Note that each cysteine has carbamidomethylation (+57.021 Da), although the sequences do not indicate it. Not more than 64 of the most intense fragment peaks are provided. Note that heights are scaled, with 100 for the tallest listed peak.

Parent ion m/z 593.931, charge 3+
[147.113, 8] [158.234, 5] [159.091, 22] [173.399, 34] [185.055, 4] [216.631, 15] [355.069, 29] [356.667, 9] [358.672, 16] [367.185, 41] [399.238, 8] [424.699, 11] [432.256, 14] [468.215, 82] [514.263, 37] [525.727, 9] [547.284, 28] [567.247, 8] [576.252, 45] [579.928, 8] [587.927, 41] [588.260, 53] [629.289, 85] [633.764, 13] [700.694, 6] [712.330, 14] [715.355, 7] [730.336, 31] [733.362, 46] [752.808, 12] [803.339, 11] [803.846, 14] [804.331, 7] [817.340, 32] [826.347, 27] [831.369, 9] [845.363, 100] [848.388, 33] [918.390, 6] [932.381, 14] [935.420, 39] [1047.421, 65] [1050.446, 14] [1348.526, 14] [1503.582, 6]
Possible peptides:
#1 REIDDTDSDWDREK - 99%
PTMs: none; Theoretical neutral mass: 1778.7707 Da; Share of listed intensity explained: 87%; From protein: Chaperonin GroEL (groEL2, A0A0D8FX83); Species: Ferrimicrobium acidiphilum; Precursor neutral mass: 1778.771 Da; Stretches of unproven order: R1-I3, R12-E13
Fragment assignments: 147.113 y1; 159.091 imm(W); 216.631 y3++; 356.667 b6-H2O++; 358.672 y5-NH3++; 367.185 y5++; 399.238 b3; 424.699 y6++; 432.256 y3; 468.215 y7++; 514.263 b4; 525.727 y8++; 547.284 y4; 567.247 y9-H2O++; 576.252 y9++; 587.927 parent-H2O+++; 588.260 parent-NH3+++; 629.289 b5; 633.764 y10++; 712.330 b6-H2O; 715.355 y5-H2O; 730.336 b6; 733.362 y5; 803.339 y13-H2O++; 803.846 y13-H2O++ M+1; 817.340 b13++; 831.369 y6-NH3; 845.363 b7; 848.388 y6; 918.390 y7-NH3; 935.420 y7; 1047.421 b9; 1050.446 y8; 1348.526 b11

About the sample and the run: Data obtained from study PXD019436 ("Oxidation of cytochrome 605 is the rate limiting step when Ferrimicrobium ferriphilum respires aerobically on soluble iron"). Sample origin: Ferrimicrobium acidiphilum DSM 19497. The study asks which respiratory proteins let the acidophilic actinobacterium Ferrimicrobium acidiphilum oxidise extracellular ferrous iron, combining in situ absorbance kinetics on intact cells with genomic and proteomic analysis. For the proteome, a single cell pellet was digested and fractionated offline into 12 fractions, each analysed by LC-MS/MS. Experimental condition: run type: fraction series; strain: DSM 19497; material: cells; fraction: basic reverse phase fraction 10. For digestion, trypsin was used. Data were collected with HCD fragmentation on Orbitrap Fusion.